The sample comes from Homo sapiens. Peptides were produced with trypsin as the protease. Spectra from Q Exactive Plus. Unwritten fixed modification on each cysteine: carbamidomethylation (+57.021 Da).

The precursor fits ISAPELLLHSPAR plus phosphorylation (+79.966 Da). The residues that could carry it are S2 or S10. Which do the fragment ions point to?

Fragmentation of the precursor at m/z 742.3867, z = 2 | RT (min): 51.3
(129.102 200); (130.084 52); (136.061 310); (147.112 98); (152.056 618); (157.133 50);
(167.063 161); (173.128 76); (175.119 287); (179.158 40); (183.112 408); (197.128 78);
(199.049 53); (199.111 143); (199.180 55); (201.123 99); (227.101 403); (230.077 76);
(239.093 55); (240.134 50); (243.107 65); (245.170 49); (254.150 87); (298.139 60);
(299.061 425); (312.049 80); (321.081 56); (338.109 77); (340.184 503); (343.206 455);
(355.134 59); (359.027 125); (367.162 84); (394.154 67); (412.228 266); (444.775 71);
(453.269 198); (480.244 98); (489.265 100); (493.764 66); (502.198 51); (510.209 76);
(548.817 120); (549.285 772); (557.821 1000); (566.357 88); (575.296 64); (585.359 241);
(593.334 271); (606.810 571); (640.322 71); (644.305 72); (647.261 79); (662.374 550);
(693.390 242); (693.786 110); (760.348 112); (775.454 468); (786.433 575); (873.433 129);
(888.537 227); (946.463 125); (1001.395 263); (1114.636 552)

A fit to y10++ at 606.810, y6 at 760.348 and y7 at 873.433 is obtained with S10 and not with S2. The modified site is S10, giving ISAPELLLHS[Phospho]PAR.

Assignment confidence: 0.99
Fragment ions: 173.128 (a2) | 175.119 (y1) | 183.112 (b2-H2O) | 201.123 (b2) | 227.101 (int. PE) | 254.150 (b3-H2O) | 298.139 (int. APE) | 340.184 (int. PEL) | 343.206 (y3) | 412.228 (y4-H3PO4) | 444.775 (y8-H3PO4++) | 453.269 (int. PELL) | 480.244 (b5-H2O) | 493.764 (y8++) | 510.209 (y4) | 549.285 (y5-H3PO4) | 557.821 (y10-H3PO4++) | 566.357 (int. PELLL) | 593.334 (b6-H2O) | 606.810 (y10++) | 647.261 (y5) | 662.374 (y6-H3PO4) | 693.390 (precursor-H3PO4++) | 760.348 (y6) | 775.454 (y7-H3PO4) | 873.433 (y7) | 888.537 (y8-H3PO4) | 1114.636 (y10-H3PO4)